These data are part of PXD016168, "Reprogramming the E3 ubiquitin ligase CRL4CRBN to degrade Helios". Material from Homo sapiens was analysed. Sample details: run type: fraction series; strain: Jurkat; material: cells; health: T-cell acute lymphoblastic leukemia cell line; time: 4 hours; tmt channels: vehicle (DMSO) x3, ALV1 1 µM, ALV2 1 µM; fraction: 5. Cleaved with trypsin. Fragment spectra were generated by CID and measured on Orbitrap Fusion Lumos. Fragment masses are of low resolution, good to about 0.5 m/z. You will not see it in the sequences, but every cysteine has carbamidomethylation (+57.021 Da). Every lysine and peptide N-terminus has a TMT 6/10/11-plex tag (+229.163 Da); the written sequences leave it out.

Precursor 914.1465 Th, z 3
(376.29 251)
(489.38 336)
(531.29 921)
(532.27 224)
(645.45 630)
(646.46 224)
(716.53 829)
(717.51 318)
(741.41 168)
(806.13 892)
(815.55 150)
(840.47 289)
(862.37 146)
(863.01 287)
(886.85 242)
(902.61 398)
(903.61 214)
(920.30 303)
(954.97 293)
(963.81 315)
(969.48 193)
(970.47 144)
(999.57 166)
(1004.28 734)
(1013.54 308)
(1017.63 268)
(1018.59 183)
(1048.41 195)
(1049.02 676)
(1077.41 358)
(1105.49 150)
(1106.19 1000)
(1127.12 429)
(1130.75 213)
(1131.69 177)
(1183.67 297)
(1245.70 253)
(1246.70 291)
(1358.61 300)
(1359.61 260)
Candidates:
  GEDPLVEGCTAHDLDSVAGVLK: 99%
Chemical formula: C112[13C]8H196N28[15N]2O40S | Mass error: +0.8 ppm | Matched intensity: 68% | Backbone bonds with an ion: 15 of 21 | Order not shown by the fragments: G1-D3, P4-L5, G8-A11
Peak labels: 376.29: y1; 489.38: y2; 645.45: y4; 716.53: y5; 815.55: y6; 902.61: y7; 1017.63: y8; 1130.75: y9; 1245.70: y10; 886.85: y15²⁺; 1105.49: y19²⁺; 531.29: b3; 741.41: b5; 840.47: b6; 969.48: b7; 1358.61: b11; 806.13: b13²⁺; 862.37: b14²⁺; 920.30: b15²⁺; 963.81: b16²⁺; 1077.41: b19²⁺; 999.57: y8-H2O; 532.27: b3 isotope; 646.46: y4 isotope; 717.51: y5 isotope; 903.61: y7 isotope; 970.47: b7 isotope; 1018.59: y8 isotope; 1131.69: y9 isotope; 1359.61: b11 isotope